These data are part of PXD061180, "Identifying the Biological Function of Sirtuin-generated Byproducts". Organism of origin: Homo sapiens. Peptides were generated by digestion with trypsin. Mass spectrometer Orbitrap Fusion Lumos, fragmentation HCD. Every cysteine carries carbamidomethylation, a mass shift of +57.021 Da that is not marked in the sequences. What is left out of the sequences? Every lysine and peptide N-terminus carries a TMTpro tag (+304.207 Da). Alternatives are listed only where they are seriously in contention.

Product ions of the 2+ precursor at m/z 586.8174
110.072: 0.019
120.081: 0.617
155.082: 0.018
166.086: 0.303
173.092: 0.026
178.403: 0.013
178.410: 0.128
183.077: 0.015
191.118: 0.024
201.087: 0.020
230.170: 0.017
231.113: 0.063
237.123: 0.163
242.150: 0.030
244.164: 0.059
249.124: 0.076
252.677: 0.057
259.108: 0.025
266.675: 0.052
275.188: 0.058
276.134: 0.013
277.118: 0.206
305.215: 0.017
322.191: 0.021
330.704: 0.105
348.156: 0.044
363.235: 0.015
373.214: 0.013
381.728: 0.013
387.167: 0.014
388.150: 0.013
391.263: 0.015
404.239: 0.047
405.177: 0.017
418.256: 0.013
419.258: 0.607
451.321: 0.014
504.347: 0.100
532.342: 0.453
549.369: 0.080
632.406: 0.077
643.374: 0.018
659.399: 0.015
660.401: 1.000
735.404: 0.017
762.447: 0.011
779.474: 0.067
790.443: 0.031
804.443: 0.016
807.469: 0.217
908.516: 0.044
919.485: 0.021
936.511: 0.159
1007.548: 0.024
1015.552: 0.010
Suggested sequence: NIQFEAF
Conf.: 99%
Modified residues: only the fixed ones; Bonds covered: 6 of 6; Neutral mass: 1171.620 Da; Termini: one end was not made by the enzyme; Order not fixed by the main ion series: none
Marked peaks:
110.072: 0.019 ?
120.081: 0.617 F immonium
155.082: 0.018 ?
166.086: 0.303 y1
173.092: 0.026 internal EA-CO
178.403: 0.013 ?
178.410: 0.128 ?
183.077: 0.015 internal EA-H2O
191.118: 0.024 ?
201.087: 0.020 internal EA
230.170: 0.017 ?
231.113: 0.063 ?
237.123: 0.163 y2
242.150: 0.030 internal IQ
244.164: 0.059 ?
249.124: 0.076 internal FE-CO
252.677: 0.057 ?
259.108: 0.025 internal FE-H2O
266.675: 0.052 ?
275.188: 0.058 ?
276.134: 0.013 internal QF
277.118: 0.206 internal FE
305.215: 0.017 intact tag
322.191: 0.021 ?
330.704: 0.105 ?
348.156: 0.044 y3-H2O
363.235: 0.015 ?
373.214: 0.013 ?
381.728: 0.013 ?
387.167: 0.014 internal QFE-H2O
388.150: 0.013 ?
391.263: 0.015 a1
404.239: 0.047 ?
405.177: 0.017 internal QFE
418.256: 0.013 ?
419.258: 0.607 b1
451.321: 0.014 ?
504.347: 0.100 a2
532.342: 0.453 b2
549.369: 0.080 ?
632.406: 0.077 a3
643.374: 0.018 b3-NH3
659.399: 0.015 ?
660.401: 1.000 b3
735.404: 0.017 ?
762.447: 0.011 ?
779.474: 0.067 a4
790.443: 0.031 b4-NH3
804.443: 0.016 ?
807.469: 0.217 b4
908.516: 0.044 a5
919.485: 0.021 b5-NH3
936.511: 0.159 b5
1007.548: 0.024 b6
1015.552: 0.010 ?